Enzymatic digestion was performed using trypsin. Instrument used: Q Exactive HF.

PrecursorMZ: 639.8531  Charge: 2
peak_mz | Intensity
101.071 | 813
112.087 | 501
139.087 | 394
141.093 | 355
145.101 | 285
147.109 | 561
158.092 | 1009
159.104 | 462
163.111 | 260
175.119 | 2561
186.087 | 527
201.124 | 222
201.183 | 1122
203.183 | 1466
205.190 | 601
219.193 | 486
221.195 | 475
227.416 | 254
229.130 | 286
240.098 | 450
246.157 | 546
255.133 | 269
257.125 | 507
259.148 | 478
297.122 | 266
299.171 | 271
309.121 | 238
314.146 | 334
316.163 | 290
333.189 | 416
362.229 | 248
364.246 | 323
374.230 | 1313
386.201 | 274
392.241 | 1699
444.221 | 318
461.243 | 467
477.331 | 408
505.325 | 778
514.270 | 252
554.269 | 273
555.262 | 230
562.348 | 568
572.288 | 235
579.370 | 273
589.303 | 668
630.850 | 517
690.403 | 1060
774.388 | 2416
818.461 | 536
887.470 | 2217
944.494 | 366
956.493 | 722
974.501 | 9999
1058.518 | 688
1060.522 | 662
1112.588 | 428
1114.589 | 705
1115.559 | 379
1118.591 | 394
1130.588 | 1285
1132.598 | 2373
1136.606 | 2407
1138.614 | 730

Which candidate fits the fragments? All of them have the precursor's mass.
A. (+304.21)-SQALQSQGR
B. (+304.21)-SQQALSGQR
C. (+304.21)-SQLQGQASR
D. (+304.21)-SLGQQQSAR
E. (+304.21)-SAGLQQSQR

Candidate D. b and y ions matched: 3 for A, 3 for B, 6 for C, 12 for D and 3 for E.

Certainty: almost certain, 99%
Fragment annotation: 175.119 (y(1)); 246.157 (y(2)); 333.189 (y(3)); 461.243 (y(4)); 589.303 (y(5)); 774.388 (y(7)); 887.470 (y(8)); 392.241 (b(1)); 505.325 (b(2)); 562.348 (b(3)); 690.403 (b(4)); 818.461 (b(5)); 158.092 (y(1)-NH3); 229.130 (y(2)-NH3); 316.163 (y(3)-NH3); 444.221 (y(4)-NH3); 572.288 (y(5)-NH3); 364.246 (a(1)); 477.331 (a(2)); 630.850 (precursor-H2O(2+)); 299.171 (internal LGQ); 314.146 (internal GQQ); 101.071 (immonium Q); 112.087 (immonium R-NH3)